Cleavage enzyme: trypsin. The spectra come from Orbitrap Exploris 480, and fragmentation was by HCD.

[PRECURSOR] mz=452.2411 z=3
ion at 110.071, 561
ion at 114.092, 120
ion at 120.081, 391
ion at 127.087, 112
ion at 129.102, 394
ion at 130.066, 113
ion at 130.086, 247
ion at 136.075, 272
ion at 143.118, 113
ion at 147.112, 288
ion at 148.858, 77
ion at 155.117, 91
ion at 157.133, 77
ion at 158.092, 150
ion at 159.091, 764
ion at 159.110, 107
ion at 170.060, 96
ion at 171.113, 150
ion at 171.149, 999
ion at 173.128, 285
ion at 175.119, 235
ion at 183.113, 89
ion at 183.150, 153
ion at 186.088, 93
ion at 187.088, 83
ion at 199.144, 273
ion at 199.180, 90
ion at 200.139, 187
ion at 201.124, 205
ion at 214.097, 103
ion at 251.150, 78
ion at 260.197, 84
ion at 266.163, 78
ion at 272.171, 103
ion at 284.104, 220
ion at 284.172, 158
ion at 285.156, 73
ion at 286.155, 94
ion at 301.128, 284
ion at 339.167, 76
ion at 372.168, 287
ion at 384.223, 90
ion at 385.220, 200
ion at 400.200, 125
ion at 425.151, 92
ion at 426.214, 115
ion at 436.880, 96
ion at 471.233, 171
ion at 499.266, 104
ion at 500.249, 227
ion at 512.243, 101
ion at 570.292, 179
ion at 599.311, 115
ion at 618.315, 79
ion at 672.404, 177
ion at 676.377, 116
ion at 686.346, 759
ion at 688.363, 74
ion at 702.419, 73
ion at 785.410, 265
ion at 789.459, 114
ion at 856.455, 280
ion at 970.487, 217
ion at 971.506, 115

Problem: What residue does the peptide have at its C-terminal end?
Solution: Lysine [K].

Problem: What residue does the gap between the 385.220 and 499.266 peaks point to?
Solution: Difference 114.046, in line with asparagine (N) (residue mass 114.043).

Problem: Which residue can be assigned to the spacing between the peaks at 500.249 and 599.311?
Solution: The observed gap, 99.062, agrees with the residue mass of valine (V), 99.068.

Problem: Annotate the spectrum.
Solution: 110.071 -> imm H, 129.102 -> y1-H2O, 130.086 -> y1-NH3, 143.118 -> AV-CO internal, 147.112 -> y1, 158.092 -> NA-CO internal, 159.091 -> imm W, 171.113 -> AV internal, 171.149 -> a2, 186.088 -> NA internal, 199.144 -> b2, 266.163 -> y2-H2O, 284.172 -> y2, 285.156 -> NAV internal, 286.155 -> VW internal, 301.128 -> WN internal, 372.168 -> WNA internal, 385.220 -> b3, 400.200 -> VWN internal, 471.233 -> VWNA internal, 499.266 -> b4, 500.249 -> y4, 599.311 -> y5, 686.346 -> y6, 785.410 -> y7, 856.455 -> y8, 970.487 -> b9

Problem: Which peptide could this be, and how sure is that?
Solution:
1) VVWNAVSVDTHK 99%